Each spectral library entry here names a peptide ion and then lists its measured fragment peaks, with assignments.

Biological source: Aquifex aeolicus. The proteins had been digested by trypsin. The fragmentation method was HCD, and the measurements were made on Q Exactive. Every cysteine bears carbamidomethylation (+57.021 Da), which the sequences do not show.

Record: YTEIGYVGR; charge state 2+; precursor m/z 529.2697
158.092[7] y1-NH3 / 169.097[19] / 169.134[13] / 171.112[5] /
175.119[17] y1 / 187.144[13] / 192.102[25] / 193.097[5] /
197.128[13] / 203.102[4] / 204.134[5] / 215.138[10] /
226.082[7] / 229.155[12] / 230.081[5] / 231.097[8] /
232.140[4] y2 / 237.123[95] a2 / 247.107[22] b2-H2O / 265.118[25] b2 /
268.166[7] / 272.171[18] / 285.156[7] / 294.145[4] /
310.679[13] / 311.171[37] / 331.208[9] y3 / 336.155[5] /
339.166[32] / 360.214[17] / 363.188[5] / 367.235[5] /
372.700[7] / 376.150[17] b3-H2O / 394.162[5] b3 / 400.265[17] /
407.229[16] / 410.240[6] / 421.224[25] / 438.233[9] /
493.790[6] / 494.275[9] y4 / 495.260[9] / 521.276[8] /
551.293[64] y5 / 563.331[16] / 620.350[100] / 624.296[12] /
647.339[6] / 649.339[4] / 664.379[37] y6 / 691.378[20] /
719.419[34] / 723.366[10] / 744.390[14] / 775.412[5] y7-H2O /
790.444[32] / 793.421[47] y7 / 794.408[59] / 841.441[13] /
889.515[17] / 894.467[19] y8 / 904.447[4] / 957.475[6]
Chance of being right: 99%

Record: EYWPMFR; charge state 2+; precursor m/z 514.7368
153.101[1] / 158.092[1] y1-NH3 / 159.092[81] immonium W / 169.076[2] /
170.060[10] / 175.119[11] y1 / 185.164[1] / 187.087[10] /
191.081[1] / 193.096[1] / 199.180[2] / 200.139[2] /
201.105[3] internal PM-CO / 201.123[2] / 202.086[3] / 203.101[1] /
213.626[1] / 215.138[2] / 219.148[1] / 220.095[1] /
223.108[3] / 226.737[1] / 228.135[2] / 229.100[4] internal PM /
233.165[2] / 235.107[1] / 243.133[2] / 247.108[15] /
251.102[7] / 258.143[2] / 260.197[1] / 265.118[28] a2 /
271.716[1] / 275.102[2] b2-H2O / 275.644[12] y4^2 / 279.096[1] /
293.112[6] b2 / 305.160[4] y2-NH3 / 322.154[3] / 322.187[7] y2 /
329.190[2] / 360.170[5] y5-NH3^2 / 423.222[2] / 426.246[5] /
436.200[2] y3-NH3 / 450.760[1] / 453.228[12] y3 / 458.254[2] /
461.178[2] b3-H2O / 532.266[2] y4-H2O / 533.251[7] y4-NH3 / 550.280[100] y4 /
576.605[1] / 605.298[1] / 606.289[2] / 636.332[2] /
683.314[1] / 719.335[3] y5-NH3 / 736.359[26] y5 / 749.422[3] /
770.635[2]
Chance of being right: 99%

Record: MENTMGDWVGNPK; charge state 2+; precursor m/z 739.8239
155.081[5] / 157.133[13] / 159.091[5] immonium W / 166.086[9] /
171.076[4] / 175.118[6] / 185.128[10] / 188.074[11] /
188.102[7] internal NT-CO / 198.087[4] internal NT-H2O / 215.084[3] / 216.098[15] internal NT /
226.082[4] internal EN-H2O / 226.155[8] y2-H2O / 233.095[44] a2 / 234.144[4] /
244.092[4] internal EN / 244.165[44] y2 / 247.111[4] / 261.090[43] b2 /
288.203[5] / 304.161[4] / 327.130[9] internal ENT-H2O / 341.183[4] y3-NH3 /
345.139[4] internal ENT / 358.209[10] y3 / 359.135[5] internal GDW / 375.132[16] b3 /
398.205[8] y4-NH3 / 415.229[43] y4 / 431.158[3] / 448.185[4] a4 /
458.166[16] b4-H2O / 476.180[15] b4 / 513.212[6] / 514.196[9] /
514.299[14] y5 / 531.226[6] / 534.247[8] / 543.755[4] y10-H2O^2 /
600.777[5] y11-H2O^2 / 601.276[6] y11-H2O^2+i / 700.378[30] y6 / 743.279[3] /
813.420[6] / 815.399[12] y7 / 841.393[5] / 872.425[100] y8 /
960.487[12] / 982.432[4] / 1003.464[49] y9 / 1012.597[6] /
1013.600[9] / 1059.553[8] / 1067.489[16] / 1104.511[26] y10 /
1182.514[5] / 1200.543[5] y11-H2O / 1201.526[10] y11-NH3 / 1218.557[29] y11 /
1231.642[8] / 1322.578[6] / 1347.589[6] y12 / 1358.570[4]
Chance of being right: 99%

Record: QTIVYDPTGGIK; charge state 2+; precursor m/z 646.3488
175.119[17] / 184.108[14] / 185.092[16] / 186.088[9] /
193.098[12] / 199.181[48] / 201.087[9] / 201.123[7] /
202.120[12] a2 / 212.103[35] b2-H2O / 215.140[10] / 216.098[15] internal TGG /
221.092[18] / 227.175[17] / 229.118[16] / 230.113[17] b2 /
233.164[10] / 235.145[9] / 246.181[14] / 263.140[6] /
280.165[8] / 284.197[24] / 288.203[19] / 307.176[7] /
308.161[19] / 317.218[6] y3 / 320.161[16] / 325.187[22] b3-H2O /
326.171[13] b3-NH3 / 343.200[8] b3 / 369.286[12] / 397.241[7] /
397.286[7] / 424.256[7] b4-H2O / 426.236[8] internal PTGGI / 439.179[7] /
449.204[7] / 503.753[7] / 533.804[7] / 553.151[13] /
572.341[100] y6 / 637.343[31] p-H2O^2 / 659.301[13] / 668.327[38] /
687.369[31] y7 / 702.344[13] b6-H2O / 704.319[7] / 716.412[9] /
732.324[80] / 783.425[21] / 845.409[7] / 850.429[85] y8 /
884.388[17] / 896.492[26] / 916.442[11] / 949.496[48] y9 /
974.459[8] / 997.468[6] / 1006.494[20] / 1030.473[11] /
1062.582[38] y10 / 1064.458[11] / 1065.464[11] / 1066.604[30]
Chance of being right: 99%

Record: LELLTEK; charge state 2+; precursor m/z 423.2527
156.101[5] / 157.133[5] / 169.133[6] / 171.112[9] /
173.128[7] / 175.120[10] / 183.113[16] / 183.149[5] /
187.107[9] / 187.144[10] / 195.076[7] / 197.128[24] /
199.180[9] internal LL-CO / 200.140[19] / 201.123[79] / 203.103[10] internal TE-CO /
204.135[5] / 215.139[100] a2 / 227.175[12] internal LL / 229.117[8] /
230.112[10] / 231.095[13] internal TE / 240.135[5] / 243.134[69] b2 /
248.148[5] / 258.107[5] / 258.144[13] y2-H2O / 260.197[26] /
270.144[5] / 272.171[9] / 276.154[16] y2 / 288.119[8] /
288.203[9] / 301.187[13] / 304.161[6] / 310.213[9] /
326.171[5] / 328.223[6] a3 / 339.167[5] / 356.217[14] b3 /
357.178[9] / 359.192[5] y3-H2O / 359.266[5] / 377.203[45] y3 /
398.240[32] / 402.271[8] / 439.256[9] / 457.267[6] internal ELLT /
472.278[12] y4-H2O / 488.307[9] / 490.286[28] y4 / 495.293[28] /
585.362[7] y5-H2O / 598.359[8] / 599.344[15] / 603.371[96] y5 /
615.407[18] / 616.364[20] / 617.328[7] / 714.402[15] y6-H2O /
726.443[6] / 732.413[56] y6 / 742.378[6] / 747.401[6]
Chance of being right: 98%